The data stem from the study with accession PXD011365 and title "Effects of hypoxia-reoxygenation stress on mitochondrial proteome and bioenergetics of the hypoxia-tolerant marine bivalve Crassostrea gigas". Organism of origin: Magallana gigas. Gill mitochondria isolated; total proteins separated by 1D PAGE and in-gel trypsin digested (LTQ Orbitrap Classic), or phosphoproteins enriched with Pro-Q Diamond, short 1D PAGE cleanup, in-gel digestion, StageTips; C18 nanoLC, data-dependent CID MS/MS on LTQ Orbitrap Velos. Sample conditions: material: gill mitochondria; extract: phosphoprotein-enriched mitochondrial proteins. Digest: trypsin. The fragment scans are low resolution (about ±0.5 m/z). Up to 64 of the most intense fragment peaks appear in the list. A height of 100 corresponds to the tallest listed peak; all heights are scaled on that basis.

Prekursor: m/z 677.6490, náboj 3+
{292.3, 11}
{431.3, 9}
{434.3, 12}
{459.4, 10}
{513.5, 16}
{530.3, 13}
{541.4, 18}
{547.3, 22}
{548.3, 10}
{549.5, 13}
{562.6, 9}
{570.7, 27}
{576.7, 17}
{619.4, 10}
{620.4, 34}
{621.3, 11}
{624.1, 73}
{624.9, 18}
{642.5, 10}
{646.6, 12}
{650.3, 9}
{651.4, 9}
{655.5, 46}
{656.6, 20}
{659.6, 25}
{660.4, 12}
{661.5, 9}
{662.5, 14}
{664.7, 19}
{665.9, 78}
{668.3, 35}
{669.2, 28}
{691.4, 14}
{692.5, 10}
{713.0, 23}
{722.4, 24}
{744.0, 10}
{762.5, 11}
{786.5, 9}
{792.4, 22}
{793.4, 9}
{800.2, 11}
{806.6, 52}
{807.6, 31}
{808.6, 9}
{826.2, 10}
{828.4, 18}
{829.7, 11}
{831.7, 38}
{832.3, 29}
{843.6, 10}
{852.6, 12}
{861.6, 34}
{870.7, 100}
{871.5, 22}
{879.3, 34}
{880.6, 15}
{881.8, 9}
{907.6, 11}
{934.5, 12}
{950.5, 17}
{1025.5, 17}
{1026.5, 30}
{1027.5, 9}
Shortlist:
- YKPAFDPDM[+15.9949]ASTAWTWK (99%)
PTMs: oxidation on M9 | Calculated monoisotopic mass: 2029.9244 Da | Precursor mass error: +0.4 ppm | Matched intensity: 31% | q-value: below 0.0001 | Measured neutral mass: 2029.925 Da | Order taken from the database: Y1-K2, P3-A4, P7-D8, A13-W14, T15-K17
Fragment assignments:
434.3: y3 +TWK
691.4: y5 +AW
792.4: y6 +T
879.3: y7 +S
950.5: y8 +A
549.5: y9^2+ +M[+15.9949]
655.5: y11^2+ +PD
713.0: y12^2+ +D
786.5: y13^2+ +F
870.7: y15^2+ +PA
292.3: b2 +YK
722.4: b6
541.4: b9^2+ +PDM[+15.9949]
576.7: b10^2+ +A
620.4: y4 or b11^2+
934.5: b8 or y16^2+
793.4: y6 isotope